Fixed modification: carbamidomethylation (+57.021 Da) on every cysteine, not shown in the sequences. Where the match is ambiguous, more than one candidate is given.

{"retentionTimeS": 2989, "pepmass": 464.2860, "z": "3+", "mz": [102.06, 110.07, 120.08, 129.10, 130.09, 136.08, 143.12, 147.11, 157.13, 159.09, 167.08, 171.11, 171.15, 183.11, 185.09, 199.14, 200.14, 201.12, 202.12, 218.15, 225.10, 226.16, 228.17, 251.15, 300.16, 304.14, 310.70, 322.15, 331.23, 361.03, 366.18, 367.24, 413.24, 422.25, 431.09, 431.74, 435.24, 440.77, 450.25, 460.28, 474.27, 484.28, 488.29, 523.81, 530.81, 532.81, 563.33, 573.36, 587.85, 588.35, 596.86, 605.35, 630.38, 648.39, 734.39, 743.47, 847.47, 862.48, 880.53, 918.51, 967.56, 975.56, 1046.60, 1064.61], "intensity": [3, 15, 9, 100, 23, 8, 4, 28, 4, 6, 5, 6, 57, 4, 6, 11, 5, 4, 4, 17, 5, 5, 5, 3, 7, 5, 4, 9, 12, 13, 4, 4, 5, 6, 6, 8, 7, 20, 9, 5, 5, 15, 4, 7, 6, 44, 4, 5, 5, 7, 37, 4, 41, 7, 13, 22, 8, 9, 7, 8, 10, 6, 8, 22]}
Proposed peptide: VVKPSHLGLELAK
ID confidence: very high, 99%
Alternatives: none
Error: +1.3 ppm | Explained intensity: 82% | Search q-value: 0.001 | Protein: Alpha-glucosidase (susB, D8DXY7) | Residues: 52-64 | Taxon: Segatella baroniae | Measured neutral mass: 1389.836 Da
Assignments: y1 (147.11); y2 (218.15); y3 (331.23); y4 (460.28); y5 (573.36); y6 (630.38); y7 (743.47); y8 (880.53); y8^2+ (440.77); y9 (967.56); y9^2+ (484.28); y10 (1064.61); y10^2+ (532.81); y11^2+ (596.86); b2 (199.14); b6 (648.39); b10^2+ (530.81); y1-H2O (129.10); y1-NH3 (130.09); y2-H2O (200.14); y2-NH3 (201.12); y10-H2O (1046.60); y10-H2O^2+ (523.81); y11-H2O^2+ (587.85); y11-NH3^2+ (588.35); a2 (171.15); int(LG-CO) (143.12); int(PS-H2O) (167.08); int(LG) (171.11); int(PS) (185.09); int(SH) (225.10); int(KP) (226.16); int(VK) (228.17); int(HL) (251.15); int(GLE) (300.16); int(PSH-H2O) (304.14); int(PSH) (322.15); int(LGLE) (413.24); int(PSHL) (435.24); int(KPSH) (450.25); int(PSHLGL) (605.35); immonium E (102.06); immonium H (110.07)

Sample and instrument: The sample derives from Segatella baroniae B14. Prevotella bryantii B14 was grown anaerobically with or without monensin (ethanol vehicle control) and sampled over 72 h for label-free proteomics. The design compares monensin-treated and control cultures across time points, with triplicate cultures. Recorded for this sample: strain: B14; material: cells; medium: M2-B. The digest was prepared with trypsin. The spectra come from Q Exactive HF, and fragmentation was by HCD.